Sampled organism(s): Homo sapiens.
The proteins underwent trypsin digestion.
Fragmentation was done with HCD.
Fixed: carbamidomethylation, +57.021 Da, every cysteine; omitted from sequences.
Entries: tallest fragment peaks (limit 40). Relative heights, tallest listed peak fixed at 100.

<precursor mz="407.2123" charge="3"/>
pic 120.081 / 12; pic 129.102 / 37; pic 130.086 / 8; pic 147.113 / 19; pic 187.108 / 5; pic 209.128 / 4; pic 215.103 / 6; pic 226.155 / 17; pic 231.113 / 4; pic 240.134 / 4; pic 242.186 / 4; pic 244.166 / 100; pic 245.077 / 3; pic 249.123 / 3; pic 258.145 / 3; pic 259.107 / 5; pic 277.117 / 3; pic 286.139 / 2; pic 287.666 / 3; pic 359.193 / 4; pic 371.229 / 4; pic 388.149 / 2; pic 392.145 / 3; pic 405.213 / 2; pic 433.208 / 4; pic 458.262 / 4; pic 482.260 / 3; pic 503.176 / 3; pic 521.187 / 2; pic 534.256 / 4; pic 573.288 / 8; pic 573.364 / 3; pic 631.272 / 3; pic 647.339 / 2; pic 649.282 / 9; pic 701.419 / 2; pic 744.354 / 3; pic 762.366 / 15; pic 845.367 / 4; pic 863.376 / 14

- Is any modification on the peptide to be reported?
  No.

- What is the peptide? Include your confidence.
  1) IKEFEDVDPK - 99%

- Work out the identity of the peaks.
  120.081 → Imm-F
129.102 → y1-H2O
130.086 → y1-NH3
147.113 → y1
187.108 → int. DV-CO
215.103 → int. DV
226.155 → y2-H2O
240.134 → int. KE-H2O
242.186 → b2
244.166 → y2
245.077 → int. ED
249.123 → int. EF-CO
258.145 → int. KE
259.107 → int. EF-H2O
277.117 → int. EF
359.193 → y3
371.229 → b3
392.145 → int. FED
405.213 → int. KEF
458.262 → y4
521.187 → int. EFED
534.256 → int. KEFE
573.288 → y5
647.339 → b5
744.354 → b6-H2O
762.366 → b6

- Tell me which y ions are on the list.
  y1, y2, y3, y4 and y5.

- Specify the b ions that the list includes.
  b2, b3, b5 and b6.